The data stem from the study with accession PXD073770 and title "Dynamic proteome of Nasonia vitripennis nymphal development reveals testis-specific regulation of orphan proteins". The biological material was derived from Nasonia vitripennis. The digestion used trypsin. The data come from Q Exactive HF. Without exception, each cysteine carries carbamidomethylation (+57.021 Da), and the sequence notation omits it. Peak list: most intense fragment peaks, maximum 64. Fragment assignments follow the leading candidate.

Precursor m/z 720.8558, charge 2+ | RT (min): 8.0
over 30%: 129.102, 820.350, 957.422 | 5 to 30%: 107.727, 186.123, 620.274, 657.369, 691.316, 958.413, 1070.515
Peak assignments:
129.102  y1-H2O
186.123  b2
620.274  y6
691.316  y7
820.350  y8
957.422  y9
1070.515  y10
Candidates:
* GKNALHEANCAGAK (highly likely)
PTMs: only the fixed ones; Formula: C58H97N21O20S; Calculated monoisotopic mass: 1439.6939 Da; Precursor error: +2.2 ppm; Intensity explained: 81%; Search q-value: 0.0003; From protein: Glutamate decarboxylase (A0A7M7G2G6); Location: 356-369; Species: Nasonia vitripennis